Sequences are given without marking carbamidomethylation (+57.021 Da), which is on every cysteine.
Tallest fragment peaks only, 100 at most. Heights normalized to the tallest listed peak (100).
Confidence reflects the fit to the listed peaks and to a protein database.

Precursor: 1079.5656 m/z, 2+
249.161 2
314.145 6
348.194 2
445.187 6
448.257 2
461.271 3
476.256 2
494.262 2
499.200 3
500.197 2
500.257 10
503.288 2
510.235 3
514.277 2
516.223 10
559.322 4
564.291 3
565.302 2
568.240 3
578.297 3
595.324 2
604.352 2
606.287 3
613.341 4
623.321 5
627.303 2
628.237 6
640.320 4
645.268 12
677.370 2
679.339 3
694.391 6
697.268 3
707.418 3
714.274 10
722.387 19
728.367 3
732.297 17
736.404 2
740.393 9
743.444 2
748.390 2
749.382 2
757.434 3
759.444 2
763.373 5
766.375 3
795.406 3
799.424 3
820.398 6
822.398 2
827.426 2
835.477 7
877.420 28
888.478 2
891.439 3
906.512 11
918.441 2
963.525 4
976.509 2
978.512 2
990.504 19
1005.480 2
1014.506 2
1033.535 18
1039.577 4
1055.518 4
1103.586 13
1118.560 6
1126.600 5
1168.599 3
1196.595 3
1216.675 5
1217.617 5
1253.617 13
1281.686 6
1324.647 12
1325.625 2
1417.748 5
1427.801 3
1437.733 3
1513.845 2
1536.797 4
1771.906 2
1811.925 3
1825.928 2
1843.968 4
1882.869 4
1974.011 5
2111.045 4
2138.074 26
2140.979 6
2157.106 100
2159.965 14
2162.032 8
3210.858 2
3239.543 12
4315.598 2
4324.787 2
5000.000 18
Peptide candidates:
  NAQMAESPLLLLGGCAANLSK: 0.45
  NAQMAESPLLLIGGCAANLSK: 0.45
The I/L forms fit the peaks equally well.
Observed mass: 2157.117 Da
Fragment matches, taking the likeliest candidate: 461.27 is y4, 763.37 is y7, 820.40 is y8, 877.42 is y9, 990.50 is y10, 1103.59 is y11, 1216.68 is y12, 1513.85 is y15, 314.15 is b3, 445.19 is b4, 516.22 is b5, 645.27 is b6, 732.30 is b7, 1055.52 is b10, 1168.60 is b11, 1281.69 is b12, 499.20 is b5-17, 628.24 is b6-17
Probable second peptide in the scan: GIDVQQVSLVINYDLPNNR, charge 2, m/z 1079.07; its peaks: 500.26 is y4, 613.34 is y5, 728.37 is y6, 740.39 is b7, 827.43 is b8, 1005.48 is y8, 1039.58 is b10, 1118.56 is y9, 1417.75 is y12

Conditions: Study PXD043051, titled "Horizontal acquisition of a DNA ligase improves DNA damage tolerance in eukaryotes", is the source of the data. Source organism: Adineta vaga. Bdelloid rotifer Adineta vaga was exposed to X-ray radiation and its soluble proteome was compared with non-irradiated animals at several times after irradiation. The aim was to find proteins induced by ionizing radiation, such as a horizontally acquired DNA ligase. The protease here was trypsin. The spectra were recorded on timsTOF Pro.